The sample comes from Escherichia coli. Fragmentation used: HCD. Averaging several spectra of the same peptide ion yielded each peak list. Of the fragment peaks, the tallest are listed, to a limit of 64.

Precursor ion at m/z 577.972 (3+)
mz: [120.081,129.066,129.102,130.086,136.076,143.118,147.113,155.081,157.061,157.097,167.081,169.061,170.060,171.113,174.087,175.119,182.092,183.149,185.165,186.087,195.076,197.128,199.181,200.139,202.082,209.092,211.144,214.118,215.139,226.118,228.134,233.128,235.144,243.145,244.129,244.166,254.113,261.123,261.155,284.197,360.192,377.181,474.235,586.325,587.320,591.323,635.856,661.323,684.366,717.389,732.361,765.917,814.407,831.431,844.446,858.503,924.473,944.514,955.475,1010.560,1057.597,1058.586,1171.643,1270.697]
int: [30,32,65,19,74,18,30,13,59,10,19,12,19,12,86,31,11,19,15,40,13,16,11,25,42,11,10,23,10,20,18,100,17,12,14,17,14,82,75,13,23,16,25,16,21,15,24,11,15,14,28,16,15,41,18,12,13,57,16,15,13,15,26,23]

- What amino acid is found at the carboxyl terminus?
  That is lysine (K).

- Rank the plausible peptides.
  NSPYVNILVAREDNK
Conf.: 0.99

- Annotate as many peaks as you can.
  147.113 -> y1; 261.155 -> y2; 661.323 -> y5; 732.361 -> y6; 831.431 -> y7; 944.514 -> y8; 1057.597 -> y9; 1171.643 -> y10; 586.325 -> y10(2+); 635.856 -> y11(2+); 717.389 -> y12(2+); 765.917 -> y13(2+); 202.082 -> b2; 129.102 -> y1-18; 130.086 -> y1-17; 243.145 -> y2-18; 244.129 -> y2-17; 814.407 -> y7-17; 174.087 -> a2; 284.197 -> internal-LVA; 360.192 -> internal-PYV; 377.181 -> internal-YVN; 474.235 -> internal-PYVN; 587.320 -> internal-PYVNI; 136.076 -> imm Y; 1058.586 -> y9 isotope